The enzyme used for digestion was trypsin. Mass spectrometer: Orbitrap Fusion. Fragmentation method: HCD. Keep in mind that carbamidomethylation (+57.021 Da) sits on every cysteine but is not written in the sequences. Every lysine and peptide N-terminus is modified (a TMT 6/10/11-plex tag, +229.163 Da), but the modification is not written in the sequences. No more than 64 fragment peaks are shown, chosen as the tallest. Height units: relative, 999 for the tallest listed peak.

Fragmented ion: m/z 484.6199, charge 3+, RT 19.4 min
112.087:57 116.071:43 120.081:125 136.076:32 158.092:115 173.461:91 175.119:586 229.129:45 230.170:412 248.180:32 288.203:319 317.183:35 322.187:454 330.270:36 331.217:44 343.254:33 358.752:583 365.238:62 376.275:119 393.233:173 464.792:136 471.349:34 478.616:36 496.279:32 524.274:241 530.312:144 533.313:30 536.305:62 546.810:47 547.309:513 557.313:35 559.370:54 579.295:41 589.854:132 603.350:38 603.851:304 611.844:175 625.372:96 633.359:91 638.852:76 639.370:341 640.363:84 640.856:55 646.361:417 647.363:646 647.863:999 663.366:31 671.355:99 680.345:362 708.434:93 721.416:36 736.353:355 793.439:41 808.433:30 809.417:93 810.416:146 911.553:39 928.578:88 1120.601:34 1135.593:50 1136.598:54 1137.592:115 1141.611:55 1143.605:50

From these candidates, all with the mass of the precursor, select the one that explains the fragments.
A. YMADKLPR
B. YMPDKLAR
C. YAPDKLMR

B. Matched b and y fragment ions: 7 for A, 11 for B and 4 for C.

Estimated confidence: confident
Assignments:
ion	m/z
Imm-R-NH3	112.087
Imm-Y	136.076
y(1)-NH3	158.092
y(1)	175.119
y(2)-NH3	229.129
tag ion	230.170
y(4) 2+	358.752
a(1)	365.238
b(1)	393.233
y(6) 2+	464.792
parent-H2O 3+	478.616
a(2)	496.279
b(2)	524.274
y(7) 2+	530.312
b(5) 2+	547.309
b(6) 2+	603.851
b(7) 2+	639.370
b(4)	736.353
y(6)-NH3	911.553
y(6)	928.578